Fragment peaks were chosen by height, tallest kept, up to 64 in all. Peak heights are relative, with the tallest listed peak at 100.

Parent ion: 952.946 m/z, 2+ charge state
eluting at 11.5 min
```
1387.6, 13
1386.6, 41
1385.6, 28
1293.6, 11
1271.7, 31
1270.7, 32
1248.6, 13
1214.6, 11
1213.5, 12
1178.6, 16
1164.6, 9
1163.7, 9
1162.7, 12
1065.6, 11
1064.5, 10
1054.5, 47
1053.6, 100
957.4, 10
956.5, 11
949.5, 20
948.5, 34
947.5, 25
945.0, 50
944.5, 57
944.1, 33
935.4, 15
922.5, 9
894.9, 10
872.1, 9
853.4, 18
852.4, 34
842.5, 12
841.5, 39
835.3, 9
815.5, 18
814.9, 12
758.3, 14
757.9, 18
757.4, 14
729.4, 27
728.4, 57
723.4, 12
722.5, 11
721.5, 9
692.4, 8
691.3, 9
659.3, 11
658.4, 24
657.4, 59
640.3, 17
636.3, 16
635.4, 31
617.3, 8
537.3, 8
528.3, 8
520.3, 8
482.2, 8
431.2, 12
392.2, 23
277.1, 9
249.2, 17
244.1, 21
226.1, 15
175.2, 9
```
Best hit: YLDKDGC(cam)PDIAPEQQR
Confidence: secure
Modified residues: carbamidomethylation on C7
Monoisotopic mass: 1903.8734 Da
From protein: Thrombospondin type 3 repeat (Nmar_1527, A9A4W9)
Location: 671-686
Species: Nitrosopumilus maritimus
Neutral mass: 1903.877 Da
Residues the ladder does not order: Y1-L2, P12-E13
Annotation: 175.2 = y1 | 249.2 = a2 | 277.1 = b2 | 392.2 = b3 | 431.2 = y3 | 520.3 = b4 | 617.3 = b5-H2O | 635.4 = b5 | 636.3 = b5 13C | 640.3 = y5-NH3 | 657.4 = y5 | 658.4 = y5 13C | 692.4 = b6 | 728.4 = y6 | 729.4 = y6 13C | 757.4 = y13++ | 814.9 = y14++ | 835.3 = b7-NH3 | 841.5 = y7 | 842.5 = y7 13C | 852.4 = b7 | 853.4 = b7 13C | 944.1 = parent-H2O++ | 956.5 = y8 | 1053.6 = y9 | 1054.5 = y9 13C | 1064.5 = b9 | 1213.5 = y10 | 1214.6 = y10 13C | 1248.6 = b11 | 1270.7 = y11 | 1271.7 = y11 13C | 1385.6 = y12

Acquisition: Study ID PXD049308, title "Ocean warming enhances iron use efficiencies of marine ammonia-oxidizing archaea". Species of origin: Nitrosopumilus maritimus SCM1. Protease for the digest: trypsin. Spectra were acquired on Orbitrap Fusion. Fragments were measured at unit resolution, so match them within 0.5 m/z.